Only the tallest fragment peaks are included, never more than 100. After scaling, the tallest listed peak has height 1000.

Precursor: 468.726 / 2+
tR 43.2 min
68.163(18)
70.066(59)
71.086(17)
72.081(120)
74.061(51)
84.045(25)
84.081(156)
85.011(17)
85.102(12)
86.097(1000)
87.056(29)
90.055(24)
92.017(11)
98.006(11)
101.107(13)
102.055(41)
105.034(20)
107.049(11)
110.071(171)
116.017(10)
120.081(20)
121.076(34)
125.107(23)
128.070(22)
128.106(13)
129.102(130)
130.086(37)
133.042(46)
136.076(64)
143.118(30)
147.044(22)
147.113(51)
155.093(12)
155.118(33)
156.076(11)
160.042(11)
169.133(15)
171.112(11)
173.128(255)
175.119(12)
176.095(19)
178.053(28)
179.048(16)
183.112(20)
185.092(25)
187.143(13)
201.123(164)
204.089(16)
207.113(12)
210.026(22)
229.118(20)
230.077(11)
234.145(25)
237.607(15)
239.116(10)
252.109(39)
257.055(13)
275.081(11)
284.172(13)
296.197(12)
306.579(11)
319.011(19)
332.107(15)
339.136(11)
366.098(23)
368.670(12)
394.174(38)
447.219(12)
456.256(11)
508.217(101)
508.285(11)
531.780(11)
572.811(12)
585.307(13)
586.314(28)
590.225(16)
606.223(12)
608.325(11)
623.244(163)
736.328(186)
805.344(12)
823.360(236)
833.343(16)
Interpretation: LSLDNC(cam)SK (almost certain, 99%)
Modified residues: carbamidomethylation on C6
Share of listed intensity explained: 66%
Cleavages seen: 7 of 7
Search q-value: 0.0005
Annotation: imm(K-NH3) 84.081, imm(L/I) 86.097, imm(N) 87.056, imm(K) 101.107, y1-H2O 129.102, y1-NH3 130.086, imm(C(cam)) 133.042, y1 147.113, a2 173.128, b2-H2O 183.112, b2 201.123, internal-LD 229.118, internal-DN 230.077, y2 234.145, internal-NC(cam) 275.081, b3-H2O 296.197, y6++ 368.670, y3 394.174, y4 508.217, y5-NH3 606.223, y5 623.244, y6 736.328, y7-H2O 805.344, y7 823.360

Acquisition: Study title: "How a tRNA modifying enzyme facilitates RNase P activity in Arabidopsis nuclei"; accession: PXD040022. The material is from Nicotiana benthamiana. The sample: material: leaves; extract: immunoprecipitation. The sample was digested using trypsin. The instrument in this experiment was Q Exactive.